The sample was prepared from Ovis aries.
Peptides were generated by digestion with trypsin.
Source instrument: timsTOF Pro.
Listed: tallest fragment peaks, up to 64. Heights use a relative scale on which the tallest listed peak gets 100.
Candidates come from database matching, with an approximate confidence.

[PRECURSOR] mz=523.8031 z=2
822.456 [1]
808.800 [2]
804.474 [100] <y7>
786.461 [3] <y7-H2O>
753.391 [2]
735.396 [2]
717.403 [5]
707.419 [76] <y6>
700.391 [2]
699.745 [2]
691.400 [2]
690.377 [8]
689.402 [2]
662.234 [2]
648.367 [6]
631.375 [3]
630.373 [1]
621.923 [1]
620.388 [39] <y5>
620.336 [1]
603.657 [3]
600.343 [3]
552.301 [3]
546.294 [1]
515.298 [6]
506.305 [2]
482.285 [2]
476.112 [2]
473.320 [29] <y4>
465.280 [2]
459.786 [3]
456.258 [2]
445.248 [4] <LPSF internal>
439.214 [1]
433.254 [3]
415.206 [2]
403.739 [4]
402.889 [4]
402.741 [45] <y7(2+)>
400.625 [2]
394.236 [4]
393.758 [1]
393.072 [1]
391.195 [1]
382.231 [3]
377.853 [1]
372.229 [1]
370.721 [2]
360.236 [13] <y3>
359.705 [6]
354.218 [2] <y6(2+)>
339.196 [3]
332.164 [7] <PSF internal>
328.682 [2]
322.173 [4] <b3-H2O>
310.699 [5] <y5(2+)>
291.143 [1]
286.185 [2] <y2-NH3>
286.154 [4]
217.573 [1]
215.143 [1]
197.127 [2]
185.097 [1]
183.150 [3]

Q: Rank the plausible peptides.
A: ELPSFLGKR
Est. probability: 99%